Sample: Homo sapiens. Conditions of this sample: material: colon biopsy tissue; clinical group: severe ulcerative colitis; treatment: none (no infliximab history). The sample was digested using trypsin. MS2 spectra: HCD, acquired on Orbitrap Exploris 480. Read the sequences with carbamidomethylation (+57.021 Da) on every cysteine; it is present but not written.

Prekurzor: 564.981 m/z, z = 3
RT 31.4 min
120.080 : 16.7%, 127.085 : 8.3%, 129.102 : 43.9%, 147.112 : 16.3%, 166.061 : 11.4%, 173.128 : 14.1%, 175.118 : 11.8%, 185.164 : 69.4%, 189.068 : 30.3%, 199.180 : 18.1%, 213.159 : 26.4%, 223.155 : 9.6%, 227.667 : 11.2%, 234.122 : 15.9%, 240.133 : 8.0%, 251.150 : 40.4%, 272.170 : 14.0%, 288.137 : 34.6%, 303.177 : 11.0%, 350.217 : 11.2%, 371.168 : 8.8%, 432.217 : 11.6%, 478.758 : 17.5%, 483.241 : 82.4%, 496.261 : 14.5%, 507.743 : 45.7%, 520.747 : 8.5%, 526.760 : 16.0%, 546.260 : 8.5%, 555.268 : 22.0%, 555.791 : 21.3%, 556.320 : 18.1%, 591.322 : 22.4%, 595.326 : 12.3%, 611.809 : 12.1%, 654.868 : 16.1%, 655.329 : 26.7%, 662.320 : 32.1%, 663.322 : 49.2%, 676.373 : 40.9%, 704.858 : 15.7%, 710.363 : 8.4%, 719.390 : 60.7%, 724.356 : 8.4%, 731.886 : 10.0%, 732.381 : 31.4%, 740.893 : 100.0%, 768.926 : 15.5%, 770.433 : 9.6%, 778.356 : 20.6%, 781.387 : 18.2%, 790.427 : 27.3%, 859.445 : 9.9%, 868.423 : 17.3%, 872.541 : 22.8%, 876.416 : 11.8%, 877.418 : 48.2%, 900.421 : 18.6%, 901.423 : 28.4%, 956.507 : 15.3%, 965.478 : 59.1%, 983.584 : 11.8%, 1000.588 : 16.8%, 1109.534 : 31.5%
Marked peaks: y1 +R = 175.118, y2 +Q = 303.177, y3 +E = 432.217, y9²⁺ = 591.322, y11²⁺ +GI = 676.373, y12²⁺ +E = 740.893, y13²⁺ +V = 790.427, b2 +IV = 213.159, y12-H2O²⁺ = 731.886, y12-NH3²⁺ = 732.381, a2 = 185.164
Putative IDs:
- IVEGILK(carb)RPPDEQR	0.75
- another sequence or form	0.25
Precursor neutral mass: 1691.921 Da